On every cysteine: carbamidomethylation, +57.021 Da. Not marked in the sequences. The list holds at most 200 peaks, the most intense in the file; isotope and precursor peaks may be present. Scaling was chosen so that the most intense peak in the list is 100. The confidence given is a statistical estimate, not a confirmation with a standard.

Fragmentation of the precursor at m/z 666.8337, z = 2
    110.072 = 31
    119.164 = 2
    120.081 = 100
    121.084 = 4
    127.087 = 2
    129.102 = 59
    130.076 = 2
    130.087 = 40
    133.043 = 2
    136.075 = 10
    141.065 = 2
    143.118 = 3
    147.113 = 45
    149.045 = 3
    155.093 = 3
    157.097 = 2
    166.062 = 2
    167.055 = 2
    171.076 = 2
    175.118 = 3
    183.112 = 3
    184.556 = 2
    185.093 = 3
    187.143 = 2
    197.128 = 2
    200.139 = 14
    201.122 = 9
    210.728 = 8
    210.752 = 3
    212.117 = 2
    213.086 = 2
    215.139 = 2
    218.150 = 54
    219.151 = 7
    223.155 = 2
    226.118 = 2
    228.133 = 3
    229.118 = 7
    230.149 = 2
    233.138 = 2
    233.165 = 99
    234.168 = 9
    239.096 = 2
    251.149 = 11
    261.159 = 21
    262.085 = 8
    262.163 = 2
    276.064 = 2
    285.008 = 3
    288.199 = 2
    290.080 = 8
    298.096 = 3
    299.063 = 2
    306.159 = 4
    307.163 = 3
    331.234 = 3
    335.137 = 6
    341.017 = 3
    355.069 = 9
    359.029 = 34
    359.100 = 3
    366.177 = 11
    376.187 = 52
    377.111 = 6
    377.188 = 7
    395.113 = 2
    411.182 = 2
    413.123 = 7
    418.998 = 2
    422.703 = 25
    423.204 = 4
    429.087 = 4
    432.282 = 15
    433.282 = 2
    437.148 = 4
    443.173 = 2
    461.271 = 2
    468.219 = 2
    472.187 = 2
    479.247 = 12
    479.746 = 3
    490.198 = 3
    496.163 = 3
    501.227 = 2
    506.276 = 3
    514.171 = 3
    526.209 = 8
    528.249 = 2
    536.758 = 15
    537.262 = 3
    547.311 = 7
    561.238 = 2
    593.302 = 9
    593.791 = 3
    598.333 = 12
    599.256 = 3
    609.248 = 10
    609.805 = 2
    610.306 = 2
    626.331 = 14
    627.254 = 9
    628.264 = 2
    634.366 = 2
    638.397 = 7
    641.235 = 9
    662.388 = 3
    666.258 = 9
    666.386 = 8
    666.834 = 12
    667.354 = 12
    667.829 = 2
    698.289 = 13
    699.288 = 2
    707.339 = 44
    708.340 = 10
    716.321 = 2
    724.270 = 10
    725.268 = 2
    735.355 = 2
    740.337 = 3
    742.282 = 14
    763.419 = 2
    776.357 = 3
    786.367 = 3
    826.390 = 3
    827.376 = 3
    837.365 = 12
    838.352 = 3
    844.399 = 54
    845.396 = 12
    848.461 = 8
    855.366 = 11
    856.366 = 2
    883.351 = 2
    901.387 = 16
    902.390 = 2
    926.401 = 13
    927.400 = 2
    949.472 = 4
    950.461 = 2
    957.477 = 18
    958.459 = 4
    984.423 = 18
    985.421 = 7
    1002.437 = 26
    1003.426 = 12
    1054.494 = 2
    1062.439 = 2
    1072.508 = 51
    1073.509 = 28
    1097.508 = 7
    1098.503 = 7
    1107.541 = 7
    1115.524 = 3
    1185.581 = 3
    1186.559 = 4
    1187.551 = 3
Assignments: y1 147.113 | y2 218.150 | y3 331.234 | y4 432.282 | y5 547.311 | y6 707.339 | y7 844.399 | y7^2+ 422.703 | y8 957.477 | y8^2+ 479.247 | y9 1072.508 | y9^2+ 536.758 | y10^2+ 593.302 | b2 261.159 | b3 376.187 | b5 626.331 | b6 786.367 | b7 901.387 | b8 1002.437 | b9 1115.524 | b10 1186.559 | y1-H2O 129.102 | y1-NH3 130.087 | y2-H2O 200.139 | y2-NH3 201.122 | y7-H2O 826.390 | y7-NH3 827.376 | y9-H2O 1054.494 | y9-NH3^2+ 528.249 | b8-H2O 984.423 | b9-H2O 1097.508 | a2 233.165 | a5 598.333 | parent^2+ 666.834 | internal TI-CO 187.143 | internal TI-H2O 197.128 | internal TI 215.139 | internal LH-CO 223.155 | internal ID 229.118 | internal LH 251.149 | internal CD 276.064 | internal HC 298.096 | internal CDT-H2O 359.100 | internal DLH 366.177 | internal CDT 377.111 | internal LHC 411.182 | internal HCD 413.123 | internal CDTI 490.198 | internal HCDT 514.171 | internal DLHC 526.209 | Imm-H 110.072 | Imm-F 120.081 | Imm-C(cam) 133.043 | Imm-F isotope 121.084 | a2 isotope 234.168 | b2 isotope 262.163 | b3 isotope 377.188 | y7^2+ isotope 423.204 | y4 isotope 433.282 | y8^2+ isotope 479.746 | y9^2+ isotope 537.262 | y6 isotope 708.340 | y7 isotope 845.396 | b7 isotope 902.390 | b8-H2O isotope 985.421 | y9 isotope 1073.509 | b9-H2O isotope 1098.503
Candidates:
#1 FIDLHCDTIAK 99%
Elemental formula: C59H93N15O18S
Monoisotopic mass: 1331.6544 Da
Error: -1.1 ppm
Bonds covered: 10 of 10
Species: Clostridioides difficile
Stretches of unproven order: none

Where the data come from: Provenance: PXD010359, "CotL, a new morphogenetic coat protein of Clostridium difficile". Material from Clostridioides difficile 630 was analysed. Conditions of this sample: strain: 630; material: spores; extract: total spore proteins, urea 8 M. The protease here was trypsin. These are HCD spectra acquired on Q Exactive HF.